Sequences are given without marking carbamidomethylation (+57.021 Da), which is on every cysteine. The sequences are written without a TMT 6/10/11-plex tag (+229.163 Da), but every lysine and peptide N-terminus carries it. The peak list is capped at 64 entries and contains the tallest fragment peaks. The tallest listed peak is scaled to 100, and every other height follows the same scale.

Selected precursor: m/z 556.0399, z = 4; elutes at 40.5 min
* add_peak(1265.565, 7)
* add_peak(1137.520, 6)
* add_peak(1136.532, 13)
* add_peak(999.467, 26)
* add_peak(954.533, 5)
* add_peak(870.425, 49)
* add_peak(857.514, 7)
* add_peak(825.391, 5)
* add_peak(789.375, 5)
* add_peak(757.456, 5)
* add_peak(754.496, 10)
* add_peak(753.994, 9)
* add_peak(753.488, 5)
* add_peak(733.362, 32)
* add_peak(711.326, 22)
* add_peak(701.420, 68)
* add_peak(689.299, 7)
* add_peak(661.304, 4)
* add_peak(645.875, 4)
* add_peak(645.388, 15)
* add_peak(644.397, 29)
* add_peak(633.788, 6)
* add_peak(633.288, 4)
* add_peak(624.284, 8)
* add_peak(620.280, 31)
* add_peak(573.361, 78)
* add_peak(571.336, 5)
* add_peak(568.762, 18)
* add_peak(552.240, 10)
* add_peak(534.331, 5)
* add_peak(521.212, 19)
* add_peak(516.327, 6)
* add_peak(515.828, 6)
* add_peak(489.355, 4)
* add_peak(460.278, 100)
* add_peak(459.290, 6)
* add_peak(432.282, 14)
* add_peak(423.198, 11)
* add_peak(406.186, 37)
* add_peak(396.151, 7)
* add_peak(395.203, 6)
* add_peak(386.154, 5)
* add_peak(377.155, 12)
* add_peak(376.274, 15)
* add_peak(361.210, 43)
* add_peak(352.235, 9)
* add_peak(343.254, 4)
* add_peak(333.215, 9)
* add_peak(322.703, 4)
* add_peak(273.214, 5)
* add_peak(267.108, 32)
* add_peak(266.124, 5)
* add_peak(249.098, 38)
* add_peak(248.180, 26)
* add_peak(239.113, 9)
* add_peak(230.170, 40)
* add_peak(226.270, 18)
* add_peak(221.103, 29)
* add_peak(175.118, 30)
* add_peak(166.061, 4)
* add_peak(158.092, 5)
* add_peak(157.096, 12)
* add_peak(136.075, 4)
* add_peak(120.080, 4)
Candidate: MVLAGVGVEHEHLVDCAR, probability 0.99
PTMs: only the fixed ones
Elemental formula: C92[13C]4H158N27[15N]O28S2
Precursor mass error: -1.9 ppm
Explained intensity: 75%
Backbone bonds with an ion: 16 of 17
Protein match: Mitochondrial-processing peptidase subunit alpha (PMPCA, Q10713)
Species: Homo sapiens
Residues whose order the peaks leave open: C16-A17
Peak identities:
| m/z | ion |
|---|---|
| 175.118 | y1 |
| 406.186 | y3 |
| 521.212 | y4 |
| 620.280 | y5 |
| 733.362 | y6 |
| 870.425 | y7 |
| 999.467 | y8 |
| 1136.532 | y9 |
| 568.762 | y9^2 |
| 1265.565 | y10 |
| 633.288 | y10^2 |
| 711.326 | y12^2 |
| 789.375 | y14^2 |
| 361.210 | b1 |
| 460.278 | b2 |
| 573.361 | b3 |
| 644.397 | b4 |
| 701.420 | b5 |
| 857.514 | b7 |
| 158.092 | y1-NH3 |
| 624.284 | y10-H2O^2 |
| 333.215 | a1 |
| 432.282 | a2 |
| 157.096 | int GV |
| 239.113 | int EH-CO |
| 249.098 | int EH-H2O |
| 267.108 | int EH |
| 396.151 | int EHE |
| 423.198 | int GVEH |
| 230.170 | cleaved tag |
| 633.788 | y10^2+i |

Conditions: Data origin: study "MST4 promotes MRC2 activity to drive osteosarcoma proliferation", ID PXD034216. The origin of the sample is Homo sapiens. Recorded for this sample: strain: SaOS-2; material: osteosarcoma cells; tmt mix: MST4 overexpression and empty vector control, three replicates each. Protease used: trypsin. Recorded with HCD fragmentation (instrument: Orbitrap Fusion).